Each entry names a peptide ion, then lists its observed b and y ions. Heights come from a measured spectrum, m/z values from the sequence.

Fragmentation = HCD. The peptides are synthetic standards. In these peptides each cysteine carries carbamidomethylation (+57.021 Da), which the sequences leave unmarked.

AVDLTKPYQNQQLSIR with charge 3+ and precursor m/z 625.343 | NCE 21
171.113 : 23% (b2+)
175.119 : 1% (y1+)
286.140 : 11% (b3+)
375.235 : 4% (y3+)
399.224 : 3% (b4+)
429.743 : 1% (y7++)
488.319 : 5% (y4+)
493.773 : 1% (y8++)
500.271 : 3% (b5+)
508.774 : 1% (b9++)
616.378 : 5% (y5+)
623.831 : 5% (y10++)
629.825 : 2% (b11++)
687.878 : 8% (y11++)
693.854 : 2% (b12++)
738.402 : 21% (y12++)
744.436 : 3% (y6+)
750.396 : 1% (b13++)
794.944 : 12% (y13++)
852.457 : 100% (y14++)
858.479 : 4% (y7+)
1016.541 : 1% (b9+)
1246.654 : 2% (y10+)

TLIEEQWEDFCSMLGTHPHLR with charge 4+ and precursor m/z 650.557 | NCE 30
175.119 : 16% (y1+)
215.139 : 75% (b2+)
288.203 : 8% (y2+)
328.223 : 15% (b3+)
330.190 : 5% (y5++)
409.225 : 17% (y7++)
425.262 : 7% (y3+)
436.882 : 6% (y11+++)
457.266 : 23% (b4+)
465.767 : 28% (y8++)
522.315 : 99% (y4+)
531.287 : 36% (y9++)
574.803 : 96% (y10++)
586.308 : 19% (b5+)
654.819 : 100% (y11++)
659.374 : 27% (y5+)
714.367 : 21% (b6+)
728.353 : 40% (y12++)
760.421 : 16% (y6+)
785.866 : 89% (y13++)
817.443 : 71% (y7+)
850.388 : 41% (y14++)
900.446 : 13% (b7+)
930.527 : 24% (y8+)
943.427 : 29% (y15++)
1029.489 : 5% (b8+)
1061.567 : 12% (y9+)
1144.516 : 17% (b9+)
1148.599 : 14% (y10+)

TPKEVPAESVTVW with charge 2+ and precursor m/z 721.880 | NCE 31
199.108 : 18% (b2+)
205.097 : 85% (y1+)
304.166 : 50% (y2+)
327.203 : 8% (b3+)
405.213 : 27% (y3+)
426.727 : 38% (b8++)
456.245 : 23% (b4+)
470.243 : 80% (b9++)
519.777 : 17% (b10++)
555.314 : 100% (b5+)
570.301 : 62% (b11++)
619.835 : 3% (b12++)
652.366 : 7% (b6+)
723.404 : 22% (b7+)
852.446 : 67% (b8+)
939.478 : 55% (b9+)
1038.547 : 30% (b10+)
1139.594 : 37% (b11+)
1238.663 : 17% (b12+)

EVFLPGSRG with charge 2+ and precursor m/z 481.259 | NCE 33
229.118 : 18% (b2+)
237.127 : 10% (y5++)
376.194 : 12% (y4+)
473.247 : 100% (y5+)
586.331 : 14% (y6+)
733.399 : 32% (y7+)

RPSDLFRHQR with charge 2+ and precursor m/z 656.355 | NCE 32
175.119 : 8% (y1+)
440.236 : 4% (y3+)
456.220 : 21% (b4+)
569.304 : 21% (b5+)
578.305 : 100% (y9++)
856.490 : 12% (y6+)
1155.602 : 4% (y9+)

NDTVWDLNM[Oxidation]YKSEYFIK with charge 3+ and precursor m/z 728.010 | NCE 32
147.113 : 77% (y1+)
204.136 : 4% (y3++)
230.077 : 100% (b2+)
260.197 : 51% (y2+)
331.125 : 46% (b3+)
407.265 : 20% (y3+)
430.193 : 7% (b4+)
570.329 : 16% (y4+)
612.802 : 7% (y9++)
669.824 : 16% (y10++)
699.371 : 11% (y5+)
726.366 : 34% (y11++)
783.879 : 39% (y12++)
786.403 : 39% (y6+)
876.919 : 64% (y13++)
914.498 : 20% (y7+)
926.453 : 22% (y14++)
976.977 : 6% (y15++)
1018.459 : 4% (b16++)
1077.562 : 18% (y8+)
1224.597 : 6% (y9+)
1338.640 : 7% (y10+)
1566.751 : 4% (y12+)

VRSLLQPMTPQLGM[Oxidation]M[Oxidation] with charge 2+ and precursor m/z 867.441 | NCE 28
166.053 : 14% (y1+)
256.177 : 2% (b2+)
313.089 : 15% (y2+)
370.110 : 24% (y3+)
456.293 : 4% (b4+)
483.194 : 20% (y4+)
569.377 : 18% (b5+)
611.253 : 2% (y5+)
626.348 : 2% (b11++)
682.890 : 2% (b12++)
697.436 : 100% (b6+)
708.305 : 67% (y6+)
711.400 : 5% (b13++)
784.918 : 4% (b14++)
794.488 : 2% (b7+)
809.353 : 11% (y7+)
925.529 : 16% (b8+)
940.394 : 1% (y8+)
1026.576 : 59% (b9+)
1037.446 : 42% (y9+)
1165.505 : 4% (y10+)
1251.688 : 19% (b11+)
1364.772 : 23% (b12+)
1421.793 : 8% (b13+)
1568.829 : 2% (b14+)